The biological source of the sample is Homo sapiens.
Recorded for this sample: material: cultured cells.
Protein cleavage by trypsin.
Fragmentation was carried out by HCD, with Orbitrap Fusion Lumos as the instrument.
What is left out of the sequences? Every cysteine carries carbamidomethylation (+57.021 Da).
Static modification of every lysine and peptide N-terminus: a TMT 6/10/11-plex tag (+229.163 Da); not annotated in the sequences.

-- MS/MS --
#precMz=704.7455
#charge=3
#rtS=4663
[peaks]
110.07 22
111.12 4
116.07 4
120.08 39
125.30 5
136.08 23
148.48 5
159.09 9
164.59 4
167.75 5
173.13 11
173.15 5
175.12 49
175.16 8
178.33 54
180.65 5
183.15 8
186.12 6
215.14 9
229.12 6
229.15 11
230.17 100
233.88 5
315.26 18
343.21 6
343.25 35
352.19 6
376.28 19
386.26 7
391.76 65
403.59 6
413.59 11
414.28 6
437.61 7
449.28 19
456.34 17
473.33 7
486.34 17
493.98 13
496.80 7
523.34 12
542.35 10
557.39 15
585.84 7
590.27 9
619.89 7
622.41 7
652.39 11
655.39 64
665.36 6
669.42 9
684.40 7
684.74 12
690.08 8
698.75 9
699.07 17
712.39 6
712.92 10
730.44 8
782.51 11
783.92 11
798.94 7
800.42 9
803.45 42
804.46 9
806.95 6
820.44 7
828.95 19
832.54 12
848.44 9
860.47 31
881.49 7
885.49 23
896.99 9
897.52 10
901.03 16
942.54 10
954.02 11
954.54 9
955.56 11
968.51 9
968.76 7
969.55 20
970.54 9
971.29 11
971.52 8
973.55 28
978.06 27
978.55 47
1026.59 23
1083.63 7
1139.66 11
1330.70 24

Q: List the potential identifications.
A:
  ILTMDGLIEDIKHR	0.99

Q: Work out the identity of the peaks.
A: 175.12 y1 | 782.51 y4 | 391.76 y4²⁺ | 449.28 y5²⁺ | 1026.59 y6 | 1139.66 y7 | 655.39 y9²⁺ | 712.92 y10²⁺ | 828.95 y12²⁺ | 885.49 y13²⁺ | 343.25 b1 | 456.34 b2 | 557.39 b3 | 803.45 b5 | 860.47 b6 | 973.55 b7 | 1330.70 b10 | 901.03 b12²⁺ | 969.55 b13²⁺ | 820.44 y12-NH3²⁺ | 955.56 b7-H2O | 315.26 a1 | 698.75 prec-H2O³⁺ | 699.07 prec-NH3³⁺ | 215.14 internal LT | 229.12 internal DI | 110.07 Imm-H | 230.17 intact tag

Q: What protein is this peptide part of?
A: Small ribosomal subunit protein bS21m (MRPS21, P82921), residues 29 to 42.

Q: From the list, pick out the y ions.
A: y1, y4, y5, y6, y7, y9, y10, y12 and y13.

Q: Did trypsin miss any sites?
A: Yes; the enzyme missed 1, after K12.

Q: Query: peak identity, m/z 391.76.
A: Peak m/z 391.76 -> y4²⁺: the last 4 residues (IKHR), charge 2+.